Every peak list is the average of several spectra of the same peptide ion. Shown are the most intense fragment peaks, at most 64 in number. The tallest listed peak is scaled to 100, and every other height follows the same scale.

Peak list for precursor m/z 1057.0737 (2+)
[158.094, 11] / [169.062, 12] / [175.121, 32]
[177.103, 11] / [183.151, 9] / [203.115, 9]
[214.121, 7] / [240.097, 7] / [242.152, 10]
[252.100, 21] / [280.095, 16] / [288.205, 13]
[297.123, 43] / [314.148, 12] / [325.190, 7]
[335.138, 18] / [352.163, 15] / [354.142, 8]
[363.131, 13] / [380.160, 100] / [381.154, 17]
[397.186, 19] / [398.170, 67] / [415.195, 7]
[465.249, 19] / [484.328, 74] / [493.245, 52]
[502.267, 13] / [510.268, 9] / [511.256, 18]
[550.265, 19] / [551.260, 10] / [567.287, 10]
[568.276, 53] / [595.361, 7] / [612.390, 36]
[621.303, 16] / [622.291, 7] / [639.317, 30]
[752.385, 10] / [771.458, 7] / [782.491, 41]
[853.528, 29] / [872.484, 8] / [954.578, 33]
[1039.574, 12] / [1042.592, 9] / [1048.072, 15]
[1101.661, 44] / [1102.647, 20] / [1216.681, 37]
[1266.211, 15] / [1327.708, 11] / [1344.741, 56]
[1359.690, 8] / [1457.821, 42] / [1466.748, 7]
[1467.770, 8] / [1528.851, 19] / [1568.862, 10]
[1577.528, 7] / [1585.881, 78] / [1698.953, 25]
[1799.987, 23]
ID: (+57.02)-QQTIGALQDFTAGLQPVLR
Conf.: high, 99%
Other contenders: none
Molecular formula: C93H153N27O29
Matched intensity: 66%
Backbone bonds with an ion: 15 of 18
Residues whose order the peaks leave open: Q1-Q2, G13-L14, P16-V17
Peak assignments: 1585.881 = y15 | 484.328 = y4 | 398.170 = b3-NH3 | 1344.741 = y12 | 568.276 = b5-NH3 | 1101.661 = y10 | 297.123 = b2-NH3 | 1457.821 = y13 | 782.491 = y7 | 1216.681 = y11 | 612.390 = y5 | 954.578 = y9 | 175.121 = y1 | 639.317 = b6-NH3 | 853.528 = y8 | 1698.953 = y16 | 1799.987 = y17 | 1102.647 = y10 isotope | 397.186 = b3-H2O | 1528.851 = y14 | 511.256 = b4-NH3 | 1048.072 = parent-H2O 2+ | 288.205 = y2 | 314.148 = b2 | 158.094 = a1 | 1327.708 = y12-NH3 | 752.385 = b7-NH3 | 242.152 = int. LQ | 567.287 = b5-H2O | 1568.862 = y15-NH3 | 510.268 = b4-H2O | 595.361 = y5-NH3 | 415.195 = b3 | 325.190 = int. QPV

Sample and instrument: The sample was sourced from Escherichia coli. Ion dissociation was performed by HCD.